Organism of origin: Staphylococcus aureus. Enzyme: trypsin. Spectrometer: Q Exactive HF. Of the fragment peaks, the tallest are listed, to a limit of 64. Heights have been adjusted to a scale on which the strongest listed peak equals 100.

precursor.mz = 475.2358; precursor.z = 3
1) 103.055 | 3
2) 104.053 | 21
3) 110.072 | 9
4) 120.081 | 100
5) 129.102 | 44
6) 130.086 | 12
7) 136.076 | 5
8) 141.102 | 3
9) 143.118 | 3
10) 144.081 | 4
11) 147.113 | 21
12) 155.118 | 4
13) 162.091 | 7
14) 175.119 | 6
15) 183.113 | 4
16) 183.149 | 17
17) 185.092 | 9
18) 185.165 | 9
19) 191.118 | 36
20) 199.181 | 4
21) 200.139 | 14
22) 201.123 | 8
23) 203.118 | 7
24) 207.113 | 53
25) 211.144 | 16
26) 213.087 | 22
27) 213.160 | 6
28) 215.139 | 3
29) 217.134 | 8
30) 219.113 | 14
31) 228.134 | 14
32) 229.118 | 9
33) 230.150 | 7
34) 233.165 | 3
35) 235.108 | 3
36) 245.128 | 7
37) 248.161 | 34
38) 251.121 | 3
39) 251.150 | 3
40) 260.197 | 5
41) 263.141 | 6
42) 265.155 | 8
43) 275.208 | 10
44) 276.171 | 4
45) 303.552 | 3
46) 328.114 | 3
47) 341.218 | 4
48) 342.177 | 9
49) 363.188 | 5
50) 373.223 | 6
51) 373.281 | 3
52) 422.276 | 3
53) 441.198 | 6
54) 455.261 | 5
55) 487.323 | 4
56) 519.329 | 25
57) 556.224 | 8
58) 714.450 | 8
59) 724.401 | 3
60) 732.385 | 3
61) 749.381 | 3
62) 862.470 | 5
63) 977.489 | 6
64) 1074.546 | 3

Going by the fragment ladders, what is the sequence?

The precursor appears at m/z 475.2358 with charge 3+; its neutral mass is 1422.686 Da.

Starting from water plus a proton (19.018), the y series reads from the C-terminus:
y1 147.113: +128.095 = K
y2 275.208: +128.095 = K
y3 422.276: +147.068 = F
y4 519.329: +97.053 = P
y6 749.381: +230.052 = maybe D + D
y7 862.470: +113.089 = L/I
y8 977.489: +115.019 = D
y9 1074.546: +97.057 = P
From the last y ion to the intact peptide (MH+): 349.15 = perhaps W + Y (order unknown)

Putting the steps together: (349.15 Da)PDL(230.052 Da)PFKK. This is not a full sequence. Read L as L or I.

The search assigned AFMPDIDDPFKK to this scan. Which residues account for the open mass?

Gap 349.15 -> AFM (349.146)
Gap 230.052 -> DD (230.054)
Calculated mass 1422.685 Da; observed 1422.686 Da.

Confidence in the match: firm
Peak assignments: 147.113 -> y1 +K; 275.208 -> y2 +K; 422.276 -> y3 +F; 519.329 -> y4 +P; 749.381 -> y6 +DD; 862.470 -> y7 +I; 977.489 -> y8 +D; 1074.546 -> y9 +P; 219.113 -> b2 +AF; 129.102 -> y1-18; 130.086 -> y1-17; 191.118 -> a2; 328.114 -> DDP internal; 373.223 -> PFK internal; 441.198 -> PDID internal; 556.224 -> PDIDD internal; 104.053 -> imm. M; 120.081 -> imm. F